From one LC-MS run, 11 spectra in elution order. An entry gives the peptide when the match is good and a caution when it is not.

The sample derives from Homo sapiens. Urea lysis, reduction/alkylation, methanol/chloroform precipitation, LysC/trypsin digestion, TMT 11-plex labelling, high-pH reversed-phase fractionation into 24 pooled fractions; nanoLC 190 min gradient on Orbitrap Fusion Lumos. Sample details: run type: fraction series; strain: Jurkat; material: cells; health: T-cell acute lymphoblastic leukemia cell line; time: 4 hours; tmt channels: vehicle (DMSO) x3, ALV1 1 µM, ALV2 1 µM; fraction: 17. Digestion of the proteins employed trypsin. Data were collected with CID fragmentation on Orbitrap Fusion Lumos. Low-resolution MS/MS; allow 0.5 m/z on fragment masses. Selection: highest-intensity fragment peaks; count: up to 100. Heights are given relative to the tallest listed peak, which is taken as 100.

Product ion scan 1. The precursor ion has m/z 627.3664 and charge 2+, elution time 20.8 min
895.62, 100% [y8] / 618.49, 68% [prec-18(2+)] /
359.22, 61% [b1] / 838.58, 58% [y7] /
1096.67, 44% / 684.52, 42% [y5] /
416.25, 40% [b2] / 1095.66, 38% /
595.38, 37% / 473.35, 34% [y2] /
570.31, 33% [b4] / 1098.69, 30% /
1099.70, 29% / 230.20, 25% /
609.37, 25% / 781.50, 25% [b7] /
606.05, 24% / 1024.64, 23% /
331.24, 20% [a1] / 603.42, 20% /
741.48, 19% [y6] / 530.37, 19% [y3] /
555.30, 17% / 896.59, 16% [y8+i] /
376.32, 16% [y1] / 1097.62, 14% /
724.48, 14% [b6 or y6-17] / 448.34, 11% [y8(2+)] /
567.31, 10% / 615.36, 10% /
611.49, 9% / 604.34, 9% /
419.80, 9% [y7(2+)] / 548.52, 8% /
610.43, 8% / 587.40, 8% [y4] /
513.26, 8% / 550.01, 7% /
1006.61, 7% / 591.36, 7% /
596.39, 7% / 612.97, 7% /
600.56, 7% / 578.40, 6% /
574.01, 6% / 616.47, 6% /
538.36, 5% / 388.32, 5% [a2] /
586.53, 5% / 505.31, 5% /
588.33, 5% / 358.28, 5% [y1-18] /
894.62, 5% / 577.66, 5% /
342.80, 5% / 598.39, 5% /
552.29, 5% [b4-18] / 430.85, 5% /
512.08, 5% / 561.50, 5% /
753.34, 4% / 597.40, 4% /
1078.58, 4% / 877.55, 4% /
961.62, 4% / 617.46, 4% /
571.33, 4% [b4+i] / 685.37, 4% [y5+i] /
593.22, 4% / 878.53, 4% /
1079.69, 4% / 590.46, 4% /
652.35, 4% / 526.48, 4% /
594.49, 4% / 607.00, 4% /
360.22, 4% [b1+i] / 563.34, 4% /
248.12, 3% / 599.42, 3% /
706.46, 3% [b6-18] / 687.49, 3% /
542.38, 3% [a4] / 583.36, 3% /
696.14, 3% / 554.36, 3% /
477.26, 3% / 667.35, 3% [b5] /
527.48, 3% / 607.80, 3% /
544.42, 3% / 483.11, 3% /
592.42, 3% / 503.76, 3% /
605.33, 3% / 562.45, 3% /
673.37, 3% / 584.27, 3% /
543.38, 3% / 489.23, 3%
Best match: [+229.1629]-Q[+0.9840]GPGPGGPK[+229.1629]
ID confidence: 99%
Next best: none in contention
Formula: C50[13C]8H94N12[15N]2O16
Calculated mass: 1252.7181 Da
Precursor error: +0.1 ppm
Share of listed intensity explained: 50%
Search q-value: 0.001
Taxon: Homo sapiens
Measured neutral mass: 1252.718 Da

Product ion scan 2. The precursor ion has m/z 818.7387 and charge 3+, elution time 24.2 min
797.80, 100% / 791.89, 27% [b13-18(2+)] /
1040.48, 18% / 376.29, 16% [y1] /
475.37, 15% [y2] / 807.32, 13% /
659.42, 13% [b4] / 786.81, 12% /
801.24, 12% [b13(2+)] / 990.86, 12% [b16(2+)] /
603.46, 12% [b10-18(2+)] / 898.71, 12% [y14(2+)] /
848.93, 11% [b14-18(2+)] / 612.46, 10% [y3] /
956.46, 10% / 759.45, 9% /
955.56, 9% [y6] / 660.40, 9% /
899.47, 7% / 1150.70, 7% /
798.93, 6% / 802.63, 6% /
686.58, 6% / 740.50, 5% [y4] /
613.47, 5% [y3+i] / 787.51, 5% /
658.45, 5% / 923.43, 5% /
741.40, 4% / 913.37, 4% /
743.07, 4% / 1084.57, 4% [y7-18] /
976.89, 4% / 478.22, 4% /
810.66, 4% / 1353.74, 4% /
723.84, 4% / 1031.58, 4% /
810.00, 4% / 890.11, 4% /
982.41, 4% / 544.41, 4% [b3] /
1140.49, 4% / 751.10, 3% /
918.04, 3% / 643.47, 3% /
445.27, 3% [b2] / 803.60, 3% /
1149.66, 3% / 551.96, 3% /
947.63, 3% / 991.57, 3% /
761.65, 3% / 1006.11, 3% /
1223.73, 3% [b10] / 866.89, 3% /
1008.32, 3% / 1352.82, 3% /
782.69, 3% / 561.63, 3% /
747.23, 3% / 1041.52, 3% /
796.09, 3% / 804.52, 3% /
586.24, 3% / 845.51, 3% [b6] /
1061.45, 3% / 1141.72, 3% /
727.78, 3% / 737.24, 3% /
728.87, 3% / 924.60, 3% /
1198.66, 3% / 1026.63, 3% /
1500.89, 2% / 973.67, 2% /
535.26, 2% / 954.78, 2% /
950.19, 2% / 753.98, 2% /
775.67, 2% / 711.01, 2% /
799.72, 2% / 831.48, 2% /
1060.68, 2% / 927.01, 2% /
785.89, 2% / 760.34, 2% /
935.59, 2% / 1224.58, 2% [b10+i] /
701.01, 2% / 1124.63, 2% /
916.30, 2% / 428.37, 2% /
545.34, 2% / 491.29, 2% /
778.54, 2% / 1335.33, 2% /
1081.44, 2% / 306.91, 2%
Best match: [+229.1629]-SQVN[+0.9840]GEAGSYEM[+15.9949]TNQHVK[+229.1629]
ID confidence: 98%
Next best: none in contention
Formula: C97[13C]8H166N26[15N]2O37S
Calculated mass: 2453.1898 Da
Precursor error: +1.8 ppm
Share of listed intensity explained: 30%
Taxon: Homo sapiens
Measured neutral mass: 2453.194 Da

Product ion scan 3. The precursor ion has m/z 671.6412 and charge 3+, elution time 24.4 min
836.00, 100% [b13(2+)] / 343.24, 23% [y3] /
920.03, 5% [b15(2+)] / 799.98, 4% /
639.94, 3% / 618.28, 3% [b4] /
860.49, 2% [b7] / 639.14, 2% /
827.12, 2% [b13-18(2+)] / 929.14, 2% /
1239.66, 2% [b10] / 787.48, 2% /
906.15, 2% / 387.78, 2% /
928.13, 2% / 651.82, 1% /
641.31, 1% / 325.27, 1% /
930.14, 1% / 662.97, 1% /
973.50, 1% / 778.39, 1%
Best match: [+229.1629]-N[-17.0265]GSFGGQYSEC[+57.0215]RDPAR
ID confidence: 35%
Next best: none in contention
Measured neutral mass: 2011.902 Da

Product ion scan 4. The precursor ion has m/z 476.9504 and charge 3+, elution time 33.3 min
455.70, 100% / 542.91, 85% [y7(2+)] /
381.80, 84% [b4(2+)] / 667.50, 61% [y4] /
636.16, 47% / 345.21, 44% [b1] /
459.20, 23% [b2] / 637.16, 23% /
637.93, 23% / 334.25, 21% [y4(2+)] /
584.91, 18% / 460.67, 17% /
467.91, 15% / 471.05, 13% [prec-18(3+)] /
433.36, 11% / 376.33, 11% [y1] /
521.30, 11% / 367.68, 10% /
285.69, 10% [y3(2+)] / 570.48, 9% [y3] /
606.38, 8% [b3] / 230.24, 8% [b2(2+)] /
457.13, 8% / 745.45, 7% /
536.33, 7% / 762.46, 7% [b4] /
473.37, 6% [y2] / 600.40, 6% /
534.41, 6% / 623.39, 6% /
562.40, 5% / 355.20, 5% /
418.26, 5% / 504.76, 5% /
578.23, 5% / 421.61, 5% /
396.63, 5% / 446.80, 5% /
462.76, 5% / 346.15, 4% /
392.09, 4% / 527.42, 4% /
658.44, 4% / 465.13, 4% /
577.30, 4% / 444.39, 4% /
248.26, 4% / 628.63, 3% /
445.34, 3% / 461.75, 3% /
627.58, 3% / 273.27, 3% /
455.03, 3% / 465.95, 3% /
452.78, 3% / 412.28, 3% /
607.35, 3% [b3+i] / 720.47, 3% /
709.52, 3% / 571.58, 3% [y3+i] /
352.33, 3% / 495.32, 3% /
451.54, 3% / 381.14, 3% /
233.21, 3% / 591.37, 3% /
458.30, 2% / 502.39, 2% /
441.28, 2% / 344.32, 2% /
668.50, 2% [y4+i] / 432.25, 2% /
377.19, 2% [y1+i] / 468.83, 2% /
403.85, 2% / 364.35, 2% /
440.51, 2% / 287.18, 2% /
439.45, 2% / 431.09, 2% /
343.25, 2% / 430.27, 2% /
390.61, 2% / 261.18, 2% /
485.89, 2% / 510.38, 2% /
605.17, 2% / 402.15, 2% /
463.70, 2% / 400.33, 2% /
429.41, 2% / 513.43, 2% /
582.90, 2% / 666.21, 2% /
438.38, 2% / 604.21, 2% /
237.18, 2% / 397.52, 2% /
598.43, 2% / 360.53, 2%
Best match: [+229.1629]-N[+0.9840]NFRPPPK[+229.1629]
ID confidence: 85%
Next best: [+229.1629]-NN[+0.9840]FRPPPK[+229.1629] (prob. 15%)
Same sequence; the site is what is uncertain.
Formula: C60[13C]8H107N15[15N]2O16
Calculated mass: 1427.8291 Da
Precursor error: +0.2 ppm
Share of listed intensity explained: 44%
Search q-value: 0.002
Taxon: Homo sapiens
Measured neutral mass: 1427.829 Da

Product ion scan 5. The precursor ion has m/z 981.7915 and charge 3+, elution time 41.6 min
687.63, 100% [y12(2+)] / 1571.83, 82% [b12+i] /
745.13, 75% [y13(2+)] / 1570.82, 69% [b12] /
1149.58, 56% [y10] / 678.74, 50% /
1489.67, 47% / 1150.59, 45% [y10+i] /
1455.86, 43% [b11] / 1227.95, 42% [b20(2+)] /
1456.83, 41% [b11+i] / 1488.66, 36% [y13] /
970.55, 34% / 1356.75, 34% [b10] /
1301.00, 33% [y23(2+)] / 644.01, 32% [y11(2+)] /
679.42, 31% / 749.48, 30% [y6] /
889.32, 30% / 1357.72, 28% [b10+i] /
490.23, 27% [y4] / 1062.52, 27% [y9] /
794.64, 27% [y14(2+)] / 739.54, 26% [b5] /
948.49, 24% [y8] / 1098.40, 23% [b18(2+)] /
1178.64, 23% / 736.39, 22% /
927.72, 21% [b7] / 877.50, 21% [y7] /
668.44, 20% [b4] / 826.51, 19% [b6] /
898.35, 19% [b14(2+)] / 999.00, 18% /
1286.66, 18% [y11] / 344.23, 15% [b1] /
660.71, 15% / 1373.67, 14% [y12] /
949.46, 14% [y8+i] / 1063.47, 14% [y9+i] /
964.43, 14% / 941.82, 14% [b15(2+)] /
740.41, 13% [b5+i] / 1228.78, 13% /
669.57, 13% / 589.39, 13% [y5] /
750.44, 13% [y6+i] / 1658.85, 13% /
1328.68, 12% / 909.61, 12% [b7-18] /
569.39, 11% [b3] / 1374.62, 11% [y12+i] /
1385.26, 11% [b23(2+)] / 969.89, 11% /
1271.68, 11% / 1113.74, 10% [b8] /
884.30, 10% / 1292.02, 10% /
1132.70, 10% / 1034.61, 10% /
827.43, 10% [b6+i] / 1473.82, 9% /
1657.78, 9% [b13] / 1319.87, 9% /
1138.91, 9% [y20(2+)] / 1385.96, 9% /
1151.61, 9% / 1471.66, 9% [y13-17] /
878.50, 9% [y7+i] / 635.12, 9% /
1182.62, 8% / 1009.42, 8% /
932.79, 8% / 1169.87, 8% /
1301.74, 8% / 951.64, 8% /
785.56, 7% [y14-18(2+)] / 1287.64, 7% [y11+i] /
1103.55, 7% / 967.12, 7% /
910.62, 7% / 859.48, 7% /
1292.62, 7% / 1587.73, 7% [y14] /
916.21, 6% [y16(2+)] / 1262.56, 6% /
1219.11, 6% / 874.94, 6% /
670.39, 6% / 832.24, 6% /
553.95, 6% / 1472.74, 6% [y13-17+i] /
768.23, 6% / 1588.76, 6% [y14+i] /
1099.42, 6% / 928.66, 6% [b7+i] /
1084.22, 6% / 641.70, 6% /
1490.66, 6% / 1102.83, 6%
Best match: [+229.1629]-NPQVASTWNEVN[+0.9840]SHSNAQC[+57.0215]VSNNR
ID confidence: 90%
Next best: none in contention
Formula: C117[13C]4H188N39[15N]O44S
Calculated mass: 2942.3528 Da
Precursor error: -0.1 ppm
Share of listed intensity explained: 68%
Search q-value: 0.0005
Taxon: Homo sapiens
Measured neutral mass: 2942.353 Da

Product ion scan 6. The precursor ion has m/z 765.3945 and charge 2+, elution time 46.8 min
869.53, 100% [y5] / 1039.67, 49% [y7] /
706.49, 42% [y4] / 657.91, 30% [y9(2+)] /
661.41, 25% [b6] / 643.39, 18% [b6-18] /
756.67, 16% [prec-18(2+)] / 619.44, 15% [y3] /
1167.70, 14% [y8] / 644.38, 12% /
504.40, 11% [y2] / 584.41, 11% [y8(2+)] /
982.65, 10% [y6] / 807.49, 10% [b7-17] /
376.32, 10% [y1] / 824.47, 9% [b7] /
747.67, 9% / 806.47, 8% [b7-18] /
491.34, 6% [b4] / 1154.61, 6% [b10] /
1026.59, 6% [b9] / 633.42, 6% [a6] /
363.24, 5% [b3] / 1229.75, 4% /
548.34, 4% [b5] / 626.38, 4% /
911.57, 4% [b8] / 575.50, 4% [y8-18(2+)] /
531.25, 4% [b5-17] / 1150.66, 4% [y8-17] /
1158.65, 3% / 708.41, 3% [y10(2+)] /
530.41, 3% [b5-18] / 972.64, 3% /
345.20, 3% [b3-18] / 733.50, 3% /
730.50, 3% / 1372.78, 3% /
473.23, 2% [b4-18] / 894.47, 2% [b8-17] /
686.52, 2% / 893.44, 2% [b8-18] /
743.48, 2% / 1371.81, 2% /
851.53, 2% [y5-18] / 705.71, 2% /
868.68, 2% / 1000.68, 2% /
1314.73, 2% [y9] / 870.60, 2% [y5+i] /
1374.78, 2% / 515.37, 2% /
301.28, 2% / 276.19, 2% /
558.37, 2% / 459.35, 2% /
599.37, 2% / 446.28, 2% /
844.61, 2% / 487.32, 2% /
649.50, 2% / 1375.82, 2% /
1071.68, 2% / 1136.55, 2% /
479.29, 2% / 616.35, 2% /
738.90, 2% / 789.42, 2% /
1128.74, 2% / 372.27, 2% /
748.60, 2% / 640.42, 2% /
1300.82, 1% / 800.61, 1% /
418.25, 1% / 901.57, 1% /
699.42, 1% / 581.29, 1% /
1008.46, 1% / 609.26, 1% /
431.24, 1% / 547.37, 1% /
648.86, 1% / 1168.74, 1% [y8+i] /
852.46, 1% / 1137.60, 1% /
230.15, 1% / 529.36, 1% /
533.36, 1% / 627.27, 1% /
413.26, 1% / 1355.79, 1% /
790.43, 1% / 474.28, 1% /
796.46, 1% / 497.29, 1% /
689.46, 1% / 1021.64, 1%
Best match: NTFQGIYSDQK[+229.1629]
ID confidence: 99%
Next best: none in contention
Formula: C65[13C]4H105N16[15N]O22
Calculated mass: 1528.7725 Da
Precursor error: +1.3 ppm
Share of listed intensity explained: 78%
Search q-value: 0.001
Taxon: Homo sapiens
Measured neutral mass: 1528.774 Da

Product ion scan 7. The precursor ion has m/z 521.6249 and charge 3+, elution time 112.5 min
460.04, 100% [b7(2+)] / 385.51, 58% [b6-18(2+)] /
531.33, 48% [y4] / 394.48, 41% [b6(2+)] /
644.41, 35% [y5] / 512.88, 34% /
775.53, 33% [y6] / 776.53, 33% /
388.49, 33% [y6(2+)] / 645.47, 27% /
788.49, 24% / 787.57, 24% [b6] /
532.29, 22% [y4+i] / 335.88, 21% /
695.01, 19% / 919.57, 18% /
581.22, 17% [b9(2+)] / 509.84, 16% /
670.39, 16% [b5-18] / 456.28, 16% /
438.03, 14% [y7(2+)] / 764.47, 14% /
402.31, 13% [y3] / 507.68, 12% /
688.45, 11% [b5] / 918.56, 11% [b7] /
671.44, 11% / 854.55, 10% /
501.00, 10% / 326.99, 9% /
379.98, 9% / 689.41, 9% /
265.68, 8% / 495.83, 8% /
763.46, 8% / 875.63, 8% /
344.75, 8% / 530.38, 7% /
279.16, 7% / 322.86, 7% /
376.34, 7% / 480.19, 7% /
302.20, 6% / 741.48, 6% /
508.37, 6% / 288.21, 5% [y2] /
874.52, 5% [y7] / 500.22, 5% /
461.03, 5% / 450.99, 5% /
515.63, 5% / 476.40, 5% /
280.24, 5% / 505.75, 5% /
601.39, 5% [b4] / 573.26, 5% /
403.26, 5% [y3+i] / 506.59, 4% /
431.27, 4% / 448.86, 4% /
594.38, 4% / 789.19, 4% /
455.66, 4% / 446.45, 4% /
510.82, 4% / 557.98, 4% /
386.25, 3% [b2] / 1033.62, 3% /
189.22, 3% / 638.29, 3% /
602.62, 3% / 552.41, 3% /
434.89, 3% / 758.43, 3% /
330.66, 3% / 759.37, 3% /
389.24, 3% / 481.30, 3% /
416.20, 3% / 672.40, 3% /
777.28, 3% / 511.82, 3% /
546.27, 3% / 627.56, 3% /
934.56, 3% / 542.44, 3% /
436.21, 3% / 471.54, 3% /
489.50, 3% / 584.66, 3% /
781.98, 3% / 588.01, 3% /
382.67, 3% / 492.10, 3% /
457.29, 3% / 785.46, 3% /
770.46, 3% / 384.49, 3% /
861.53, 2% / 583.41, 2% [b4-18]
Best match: [+229.1629]-GVNTSVMLENLR at M+1
ID confidence: 99%
Next best: none in contention
Formula: C63[13C]4H117N18[15N]O21S
Calculated mass: 1560.8497 Da
Share of listed intensity explained: 48%
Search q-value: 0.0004
Taxon: Homo sapiens
Measured neutral mass: 1561.853 Da (M+1 peak)

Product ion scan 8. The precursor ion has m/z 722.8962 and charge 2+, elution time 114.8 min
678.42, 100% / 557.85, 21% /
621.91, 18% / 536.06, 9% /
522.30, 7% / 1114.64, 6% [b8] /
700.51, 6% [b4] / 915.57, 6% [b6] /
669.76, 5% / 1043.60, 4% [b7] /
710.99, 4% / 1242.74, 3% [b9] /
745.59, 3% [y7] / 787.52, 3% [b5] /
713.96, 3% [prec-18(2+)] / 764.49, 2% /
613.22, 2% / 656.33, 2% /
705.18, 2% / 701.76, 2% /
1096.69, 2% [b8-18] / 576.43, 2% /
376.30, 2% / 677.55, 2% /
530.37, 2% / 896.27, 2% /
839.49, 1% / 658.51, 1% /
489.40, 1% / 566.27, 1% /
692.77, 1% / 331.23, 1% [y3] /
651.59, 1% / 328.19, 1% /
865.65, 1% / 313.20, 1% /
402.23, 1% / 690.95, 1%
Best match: [+229.1629]-IEDLSQQAQLA
ID confidence: 90%
Next best: none in contention
Formula: C59[13C]4H106N15[15N]O22
Calculated mass: 1443.7772 Da
Precursor error: +0.4 ppm
Share of listed intensity explained: 16%
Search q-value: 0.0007
Taxon: Homo sapiens
Measured neutral mass: 1443.778 Da
Peptide ends: one end was not made by the enzyme

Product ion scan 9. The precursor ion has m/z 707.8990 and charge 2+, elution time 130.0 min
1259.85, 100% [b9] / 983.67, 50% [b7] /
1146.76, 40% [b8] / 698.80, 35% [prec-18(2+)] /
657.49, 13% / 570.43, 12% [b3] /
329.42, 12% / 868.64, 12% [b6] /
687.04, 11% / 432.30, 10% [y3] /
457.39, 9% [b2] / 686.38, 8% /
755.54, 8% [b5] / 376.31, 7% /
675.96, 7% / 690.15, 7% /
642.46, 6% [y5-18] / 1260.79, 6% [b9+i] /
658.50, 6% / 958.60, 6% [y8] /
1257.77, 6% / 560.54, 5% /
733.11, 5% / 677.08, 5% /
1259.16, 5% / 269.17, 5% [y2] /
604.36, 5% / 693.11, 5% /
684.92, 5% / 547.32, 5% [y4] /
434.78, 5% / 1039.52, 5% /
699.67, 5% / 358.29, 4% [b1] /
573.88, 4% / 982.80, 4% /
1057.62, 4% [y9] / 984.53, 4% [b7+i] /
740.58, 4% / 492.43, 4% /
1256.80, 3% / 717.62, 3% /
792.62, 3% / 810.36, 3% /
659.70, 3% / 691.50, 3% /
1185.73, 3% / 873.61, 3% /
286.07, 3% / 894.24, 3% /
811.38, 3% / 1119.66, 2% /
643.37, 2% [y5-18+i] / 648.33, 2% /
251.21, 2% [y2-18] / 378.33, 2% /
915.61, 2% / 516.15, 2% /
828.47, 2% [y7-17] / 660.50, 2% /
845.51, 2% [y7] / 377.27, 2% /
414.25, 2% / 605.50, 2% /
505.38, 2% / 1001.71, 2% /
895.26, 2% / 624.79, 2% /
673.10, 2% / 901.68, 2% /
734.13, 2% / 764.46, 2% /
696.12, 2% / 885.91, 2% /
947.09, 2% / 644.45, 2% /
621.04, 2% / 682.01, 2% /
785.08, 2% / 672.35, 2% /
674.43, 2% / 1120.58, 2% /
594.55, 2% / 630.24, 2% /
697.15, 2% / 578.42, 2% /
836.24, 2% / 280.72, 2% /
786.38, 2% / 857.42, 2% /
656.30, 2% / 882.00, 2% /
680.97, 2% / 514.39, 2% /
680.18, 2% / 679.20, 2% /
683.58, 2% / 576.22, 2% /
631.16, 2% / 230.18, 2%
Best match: [+229.1629]-QVLQGLDYLH
ID confidence: 99%
Next best: none in contention
Formula: C62[13C]4H104N15[15N]O18
Calculated mass: 1413.7819 Da
Precursor error: +1.1 ppm
Share of listed intensity explained: 56%
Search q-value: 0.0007
Measured neutral mass: 1413.783 Da
Peptide ends: one end was not made by the enzyme

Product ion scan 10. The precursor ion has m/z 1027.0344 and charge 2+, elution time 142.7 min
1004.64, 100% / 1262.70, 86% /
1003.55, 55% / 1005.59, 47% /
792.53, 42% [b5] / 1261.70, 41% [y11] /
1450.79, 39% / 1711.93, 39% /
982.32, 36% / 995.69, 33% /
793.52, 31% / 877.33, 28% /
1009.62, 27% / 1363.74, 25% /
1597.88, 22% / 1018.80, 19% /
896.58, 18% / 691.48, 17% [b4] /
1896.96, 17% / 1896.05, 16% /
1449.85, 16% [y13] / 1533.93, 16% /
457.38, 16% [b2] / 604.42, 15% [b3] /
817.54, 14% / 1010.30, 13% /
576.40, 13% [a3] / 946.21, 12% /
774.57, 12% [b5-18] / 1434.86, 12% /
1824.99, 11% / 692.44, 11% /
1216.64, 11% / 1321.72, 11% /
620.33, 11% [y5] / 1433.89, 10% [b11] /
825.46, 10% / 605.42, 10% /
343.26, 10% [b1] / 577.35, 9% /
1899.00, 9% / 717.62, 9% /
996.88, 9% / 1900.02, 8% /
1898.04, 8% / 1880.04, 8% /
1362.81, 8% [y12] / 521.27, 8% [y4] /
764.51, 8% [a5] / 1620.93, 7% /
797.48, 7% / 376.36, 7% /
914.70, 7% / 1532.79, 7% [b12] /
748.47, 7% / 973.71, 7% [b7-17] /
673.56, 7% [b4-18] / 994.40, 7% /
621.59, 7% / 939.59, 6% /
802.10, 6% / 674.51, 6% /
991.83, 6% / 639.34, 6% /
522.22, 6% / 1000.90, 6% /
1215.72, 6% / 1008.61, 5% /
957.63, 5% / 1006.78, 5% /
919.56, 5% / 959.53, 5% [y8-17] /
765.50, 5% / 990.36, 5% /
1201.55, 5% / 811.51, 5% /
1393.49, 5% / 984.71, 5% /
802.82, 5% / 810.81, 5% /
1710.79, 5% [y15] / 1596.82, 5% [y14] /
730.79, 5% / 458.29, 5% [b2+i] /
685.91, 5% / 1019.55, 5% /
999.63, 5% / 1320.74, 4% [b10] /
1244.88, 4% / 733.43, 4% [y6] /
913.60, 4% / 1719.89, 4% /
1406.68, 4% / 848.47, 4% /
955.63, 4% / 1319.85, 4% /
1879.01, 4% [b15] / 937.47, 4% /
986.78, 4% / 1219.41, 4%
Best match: [+229.1629]-LNFSTPTST[+27.9949]NIVSVC[+57.0215]R
ID confidence: 45%
Next best: [+229.1629]-LNFSTPTS[+27.9949]TNIVSVC[+57.0215]R (prob. 20%); [+229.1629]-LNFSTPT[+27.9949]STNIVSVC[+57.0215]R (prob. 20%)
Same sequence; the site is what is uncertain.
Taxon: Homo sapiens
Measured neutral mass: 2052.054 Da

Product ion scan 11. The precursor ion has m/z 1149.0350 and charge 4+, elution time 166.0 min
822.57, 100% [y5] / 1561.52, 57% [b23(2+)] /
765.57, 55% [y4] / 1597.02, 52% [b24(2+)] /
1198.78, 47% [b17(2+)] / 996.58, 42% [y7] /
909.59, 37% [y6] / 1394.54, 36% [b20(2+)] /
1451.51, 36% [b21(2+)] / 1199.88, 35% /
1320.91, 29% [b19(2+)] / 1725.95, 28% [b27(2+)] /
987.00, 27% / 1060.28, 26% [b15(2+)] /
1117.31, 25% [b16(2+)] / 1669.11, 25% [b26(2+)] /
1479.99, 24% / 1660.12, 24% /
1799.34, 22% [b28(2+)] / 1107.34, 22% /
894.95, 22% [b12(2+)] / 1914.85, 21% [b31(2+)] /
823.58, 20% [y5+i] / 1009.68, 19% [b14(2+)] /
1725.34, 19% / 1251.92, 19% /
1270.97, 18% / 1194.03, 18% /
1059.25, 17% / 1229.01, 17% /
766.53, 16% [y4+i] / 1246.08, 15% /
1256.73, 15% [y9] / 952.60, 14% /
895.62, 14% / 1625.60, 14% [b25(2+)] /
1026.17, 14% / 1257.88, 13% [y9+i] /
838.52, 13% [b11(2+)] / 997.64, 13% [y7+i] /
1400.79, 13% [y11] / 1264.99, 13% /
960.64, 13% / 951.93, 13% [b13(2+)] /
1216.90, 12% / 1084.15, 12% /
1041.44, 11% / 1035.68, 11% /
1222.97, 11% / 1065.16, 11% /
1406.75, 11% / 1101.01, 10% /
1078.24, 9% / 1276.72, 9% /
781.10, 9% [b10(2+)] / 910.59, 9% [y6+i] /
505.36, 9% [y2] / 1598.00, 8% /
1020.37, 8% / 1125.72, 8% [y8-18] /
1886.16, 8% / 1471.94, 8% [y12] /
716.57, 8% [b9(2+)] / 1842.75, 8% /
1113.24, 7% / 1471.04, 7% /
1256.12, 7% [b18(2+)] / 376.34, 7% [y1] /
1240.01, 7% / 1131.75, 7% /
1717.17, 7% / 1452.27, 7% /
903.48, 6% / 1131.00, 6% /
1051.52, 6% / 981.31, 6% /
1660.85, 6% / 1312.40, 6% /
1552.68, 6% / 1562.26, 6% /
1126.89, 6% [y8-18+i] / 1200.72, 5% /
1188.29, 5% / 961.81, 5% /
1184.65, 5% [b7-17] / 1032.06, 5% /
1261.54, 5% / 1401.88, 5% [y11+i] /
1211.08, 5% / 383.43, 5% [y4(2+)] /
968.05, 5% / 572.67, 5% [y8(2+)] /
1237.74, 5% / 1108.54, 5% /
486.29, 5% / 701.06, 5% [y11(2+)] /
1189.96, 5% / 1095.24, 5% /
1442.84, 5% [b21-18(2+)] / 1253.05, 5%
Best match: [+229.1629]-K[+229.1629]NQAADDDDEDLNDTNYDEFN[+0.9840]GYAGSLFSSGPYEK[+229.1629]
ID confidence: 30%
Next best: [+229.1629]-K[+229.1629]NQAADDDDEDLNDTN[+0.9840]YDEFNGYAGSLFSSGPYEK[+229.1629] (prob. 30%); [+229.1629]-K[+229.1629]NQAADDDDEDLN[+0.9840]DTNYDEFNGYAGSLFSSGPYEK[+229.1629] (prob. 25%)
Taxon: Homo sapiens
Measured neutral mass: 4592.111 Da